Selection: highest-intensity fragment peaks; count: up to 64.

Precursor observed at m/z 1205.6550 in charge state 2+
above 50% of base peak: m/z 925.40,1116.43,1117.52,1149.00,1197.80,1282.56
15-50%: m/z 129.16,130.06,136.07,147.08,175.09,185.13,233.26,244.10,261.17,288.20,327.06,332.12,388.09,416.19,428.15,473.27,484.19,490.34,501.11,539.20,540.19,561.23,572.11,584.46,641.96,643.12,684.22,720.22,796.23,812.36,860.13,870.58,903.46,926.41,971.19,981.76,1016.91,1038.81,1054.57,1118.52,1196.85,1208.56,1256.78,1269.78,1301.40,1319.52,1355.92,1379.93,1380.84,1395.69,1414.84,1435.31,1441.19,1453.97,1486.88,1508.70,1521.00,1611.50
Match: N(+0.98)GLRVTPADQIDIITGALAGTANK
Certainty: 0.85
Alternatives: none of these [0.15]
PTMs: deamidation on N1; Elemental formula: C103H176N30O36; Cleavages seen: 7 of 23; Observed mass: 2409.295 Da
Matched peaks: y1 = 147.08, y2 = 261.17, y3 = 332.12, y5 = 490.34, y6 = 561.23, y10 = 903.46, b9 = 925.40, y1-H2O = 129.16, y2-NH3 = 244.10, y5-NH3 = 473.27, prec-H2O 2+ = 1196.85

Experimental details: Digest: trypsin. MS2 spectra: HCD, acquired on Orbitrap Fusion. Fragment m/z values are accurate only to about 0.5.